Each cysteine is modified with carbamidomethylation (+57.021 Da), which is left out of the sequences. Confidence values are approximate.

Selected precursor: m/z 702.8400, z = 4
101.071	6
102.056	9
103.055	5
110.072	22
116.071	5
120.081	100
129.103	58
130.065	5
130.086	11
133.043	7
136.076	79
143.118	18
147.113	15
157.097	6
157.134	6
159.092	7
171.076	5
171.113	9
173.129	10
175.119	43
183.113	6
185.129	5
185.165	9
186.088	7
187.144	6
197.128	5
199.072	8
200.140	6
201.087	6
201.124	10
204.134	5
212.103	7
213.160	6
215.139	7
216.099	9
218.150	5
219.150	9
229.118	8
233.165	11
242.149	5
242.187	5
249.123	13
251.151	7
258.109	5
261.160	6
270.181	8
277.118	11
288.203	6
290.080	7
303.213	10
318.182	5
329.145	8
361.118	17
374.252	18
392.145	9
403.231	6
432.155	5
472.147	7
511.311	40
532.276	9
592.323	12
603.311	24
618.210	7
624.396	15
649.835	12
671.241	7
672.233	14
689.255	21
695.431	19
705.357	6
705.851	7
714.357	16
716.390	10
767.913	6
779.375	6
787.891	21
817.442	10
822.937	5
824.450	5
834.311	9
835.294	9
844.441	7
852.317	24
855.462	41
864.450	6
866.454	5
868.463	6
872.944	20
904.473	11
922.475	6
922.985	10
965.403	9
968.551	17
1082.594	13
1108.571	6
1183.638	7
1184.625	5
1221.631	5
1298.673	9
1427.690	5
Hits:
- QEACEAYLVGLFEDTNLCAIHAKR, probability 99%
Modified residues: only the fixed ones; Mass error: -2.2 ppm; Intensity explained: 76%; Cleavages seen: 20 of 23; From protein: Histone H3.1 (H3C1, P68431); Observed mass: 2807.331 Da
Interpreted peaks: {"a1": 101.071, "Imm-E": 102.056, "Imm-H": 110.072, "Imm-F": 120.081, "internal-VG-CO": 129.103, "Imm-C(cam)": 133.043, "Imm-Y": 136.076, "internal-GL-CO": 143.118, "internal-VG": 157.097, "internal-AI-CO": 157.134, "internal-GL": 171.113, "y1": 175.119, "internal-AI": 185.129, "internal-LV-CO": 185.165, "internal-AK": 200.140, "internal-EA": 201.087, "internal-LV": 213.160, "internal-TN": 216.099, "internal-LF-CO": 233.165, "internal-FE-CO": 249.123, "internal-IH": 251.151, "b2": 258.109, "internal-LF": 261.160, "internal-LVG": 270.181, "internal-FE": 277.118, "internal-CE": 290.080, "y2": 303.213, "internal-GLF": 318.182, "b3": 329.145, "internal-EAC": 361.118, "y3": 374.252, "internal-FED": 392.145, "internal-ACEA": 432.155, "b4-NH3": 472.147, "y4": 511.311, "y10^2+": 592.323, "y5": 624.396, "y11^2+": 649.835, "b6-H2O": 671.241, "b6-NH3": 672.233, "b6": 689.255, "y6": 695.431, "y12-H2O^2+": 705.357, "y12-NH3^2+": 705.851, "y12^2+": 714.357, "y13-NH3^2+": 779.375, "y13^2+": 787.891, "b7-H2O": 834.311, "b7-NH3": 835.294, "y14^2+": 844.441, "b7": 852.317, "y7": 855.462, "y15^2+": 872.944, "y16^2+": 922.475, "y16^2+ iso1": 922.985, "b8": 965.403, "y8": 968.551, "y9": 1082.594, "y10": 1183.638, "y11": 1298.673}

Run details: Sample origin: Homo sapiens. The sample: material: peripheral blood mononuclear cells; treatment: inflammatory stimulation plus dexamethasone; extract: nuclear proteins; method: Q Exactive LC-MS/MS. Fragmented using HCD.